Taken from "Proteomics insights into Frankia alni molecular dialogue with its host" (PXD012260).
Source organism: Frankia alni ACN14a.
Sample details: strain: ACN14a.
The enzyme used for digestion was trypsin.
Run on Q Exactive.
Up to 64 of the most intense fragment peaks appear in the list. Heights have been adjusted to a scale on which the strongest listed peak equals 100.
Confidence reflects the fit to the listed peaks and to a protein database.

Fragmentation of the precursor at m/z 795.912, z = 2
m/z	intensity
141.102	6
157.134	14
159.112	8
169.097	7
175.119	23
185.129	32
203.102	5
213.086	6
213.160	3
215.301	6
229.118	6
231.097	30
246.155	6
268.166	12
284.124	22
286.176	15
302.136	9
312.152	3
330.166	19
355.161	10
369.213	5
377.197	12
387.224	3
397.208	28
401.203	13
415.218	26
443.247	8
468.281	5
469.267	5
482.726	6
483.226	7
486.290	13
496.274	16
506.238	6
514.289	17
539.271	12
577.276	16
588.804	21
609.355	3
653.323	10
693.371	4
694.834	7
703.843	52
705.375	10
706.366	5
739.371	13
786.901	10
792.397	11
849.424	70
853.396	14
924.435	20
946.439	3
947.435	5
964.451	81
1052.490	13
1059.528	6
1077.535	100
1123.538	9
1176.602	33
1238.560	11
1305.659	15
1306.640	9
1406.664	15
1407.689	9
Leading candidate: LATEVLDGSKAEMAR (very strong, 99%)
Calculated monoisotopic mass: 1589.8083 Da | Intensity explained: 81% | Cleavages seen: 14 of 14 | Source protein: Membrane protein (Partial) putative signaling pathway G-protein coupled receptor protein (FRAAL0521, Q0RTA5) | Observed mass: 1589.809 Da
Annotated peaks: [(157.134, "a2"), (175.119, "y1"), (185.129, "b2"), (203.102, "internal TE-CO"), (213.086, "internal TE-H2O"), (213.160, "internal VL"), (229.118, "internal EV"), (231.097, "internal TE"), (246.155, "y2"), (268.166, "b3-H2O"), (284.124, "internal ATE-H2O"), (286.176, "b3"), (302.136, "internal ATE"), (330.166, "internal TEV"), (377.197, "y3"), (387.224, "a4"), (397.208, "b4-H2O"), (401.203, "internal ATEV"), (415.218, "b4"), (443.247, "internal TEVL"), (482.726, "y9++"), (483.226, "y9++ 13C"), (486.290, "a5"), (496.274, "b5-H2O"), (506.238, "y4"), (514.289, "b5"), (539.271, "y10++"), (577.276, "y5"), (588.804, "y11++"), (609.355, "b6-H2O"), (653.323, "y12++"), (703.843, "y13++"), (705.375, "y6"), (739.371, "y14++"), (786.901, "prec-H2O++"), (792.397, "y7"), (849.424, "y8"), (946.439, "y9-H2O"), (964.451, "y9"), (1059.528, "y10-H2O"), (1077.535, "y10"), (1176.602, "y11")]
Apparently also in the isolation window: SVPADAQAC(cam)GNTFVR, charge 2, m/z 796.88; its peaks: y6 693.371, y7 853.396, y8 924.435, y9 1052.490, y11 1238.560